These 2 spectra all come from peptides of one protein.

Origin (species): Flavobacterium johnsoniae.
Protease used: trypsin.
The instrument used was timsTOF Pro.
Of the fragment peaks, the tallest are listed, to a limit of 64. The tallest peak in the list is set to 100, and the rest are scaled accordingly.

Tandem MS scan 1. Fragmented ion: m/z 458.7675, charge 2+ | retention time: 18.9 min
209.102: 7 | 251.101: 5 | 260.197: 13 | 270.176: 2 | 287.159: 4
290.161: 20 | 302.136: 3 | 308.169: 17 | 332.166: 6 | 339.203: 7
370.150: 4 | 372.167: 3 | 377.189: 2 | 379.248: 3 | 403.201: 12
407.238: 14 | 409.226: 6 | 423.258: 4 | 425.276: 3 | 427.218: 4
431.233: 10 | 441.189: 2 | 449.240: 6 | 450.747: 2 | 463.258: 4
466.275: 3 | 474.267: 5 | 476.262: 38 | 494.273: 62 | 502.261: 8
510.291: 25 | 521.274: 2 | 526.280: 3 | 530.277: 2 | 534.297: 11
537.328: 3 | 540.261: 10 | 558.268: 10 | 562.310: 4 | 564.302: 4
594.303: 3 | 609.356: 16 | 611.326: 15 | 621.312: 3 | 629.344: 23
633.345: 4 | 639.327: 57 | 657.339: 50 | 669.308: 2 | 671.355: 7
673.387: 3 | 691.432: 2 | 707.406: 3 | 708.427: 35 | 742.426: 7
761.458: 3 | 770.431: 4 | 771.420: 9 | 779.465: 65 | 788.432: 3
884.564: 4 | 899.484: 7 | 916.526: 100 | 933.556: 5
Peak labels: 916.53 -> prec, 779.47 -> y7, 494.27 -> b5, 639.33 -> b6-H2O, 657.34 -> b6, 476.26 -> b5-H2O, 708.43 -> y6, 510.29 -> y4, 290.16 -> b3-H2O, 308.17 -> b3, 609.36 -> y5, 407.24 -> b4, 260.20 -> y2, 742.43 -> a7, 209.10 -> b2, 449.24 -> internal VVSY, 251.10 -> internal SY, 770.43 -> b7, 423.26 -> y3, 466.28 -> a5, 761.46 -> y7-H2O
Interpretation: HAVVSYLK
Estimated confidence: firm

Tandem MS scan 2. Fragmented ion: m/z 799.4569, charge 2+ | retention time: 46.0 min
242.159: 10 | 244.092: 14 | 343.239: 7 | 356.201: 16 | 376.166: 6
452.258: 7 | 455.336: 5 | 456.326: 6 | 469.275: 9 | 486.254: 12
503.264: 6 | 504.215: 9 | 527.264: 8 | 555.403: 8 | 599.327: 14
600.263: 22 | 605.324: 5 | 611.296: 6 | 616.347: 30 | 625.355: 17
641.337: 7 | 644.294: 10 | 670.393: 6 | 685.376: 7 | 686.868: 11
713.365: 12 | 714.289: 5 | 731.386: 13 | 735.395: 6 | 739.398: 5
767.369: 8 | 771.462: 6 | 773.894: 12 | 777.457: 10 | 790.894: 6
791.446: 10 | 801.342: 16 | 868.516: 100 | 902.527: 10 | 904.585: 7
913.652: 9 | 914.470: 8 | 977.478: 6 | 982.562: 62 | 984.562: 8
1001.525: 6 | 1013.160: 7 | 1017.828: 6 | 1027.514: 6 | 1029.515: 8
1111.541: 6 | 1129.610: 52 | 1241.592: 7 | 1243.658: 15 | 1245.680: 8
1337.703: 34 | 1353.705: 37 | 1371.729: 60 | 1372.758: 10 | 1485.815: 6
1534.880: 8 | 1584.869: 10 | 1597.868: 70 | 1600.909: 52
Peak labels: 868.52 -> y8, 982.56 -> y9, 1371.73 -> y12, 1129.61 -> y10, 1353.71 -> y12-H2O, 1337.70 -> b12-NH3, 616.35 -> b5, 625.36 -> internal PSEVLV, 1243.66 -> y11, 599.33 -> b5-NH3, 713.37 -> b6-NH3, 469.28 -> b4, 914.47 -> b8, 452.26 -> b4-NH3, 343.24 -> y3, 503.26 -> internal LQNF, 771.46 -> y7, 456.33 -> y4
Interpretation: LLQNFNPSEVLVPK
Estimated confidence: firm

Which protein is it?
DNA mismatch repair protein MutS (mutS, A5FJ63).

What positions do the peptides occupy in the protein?
LLQNFNPSEVLVPK (168-181), HAVVSYLK (325-332).

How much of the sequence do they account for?
22 of its 868 residues (3%).